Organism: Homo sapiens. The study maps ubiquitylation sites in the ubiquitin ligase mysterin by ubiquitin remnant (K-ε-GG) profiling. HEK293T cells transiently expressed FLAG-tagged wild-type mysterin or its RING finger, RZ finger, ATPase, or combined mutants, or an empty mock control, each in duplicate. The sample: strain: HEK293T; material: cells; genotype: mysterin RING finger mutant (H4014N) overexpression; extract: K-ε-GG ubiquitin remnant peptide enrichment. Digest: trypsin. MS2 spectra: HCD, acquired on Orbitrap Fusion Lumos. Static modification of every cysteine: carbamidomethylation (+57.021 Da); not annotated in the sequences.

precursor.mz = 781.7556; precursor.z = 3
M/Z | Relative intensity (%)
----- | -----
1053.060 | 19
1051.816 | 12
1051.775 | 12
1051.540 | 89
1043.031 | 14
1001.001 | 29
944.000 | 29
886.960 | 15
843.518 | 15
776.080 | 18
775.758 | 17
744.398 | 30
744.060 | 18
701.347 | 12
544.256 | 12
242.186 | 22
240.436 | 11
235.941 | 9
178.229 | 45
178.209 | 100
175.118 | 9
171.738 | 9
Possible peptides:
#1 LKTDIK[GG]VVDRDSEEAEIIR (0.60)
#2 something unlisted (0.40)
Identified fragments: y1 at 175.118; y14^2+ at 886.960; y17^2+ at 1051.540; y18^3+ at 744.060; b2 at 242.186; y17-NH3^2+ at 1043.031; p-H2O^3+ at 775.758; p-NH3^3+ at 776.080; y18^3+ isotope at 744.398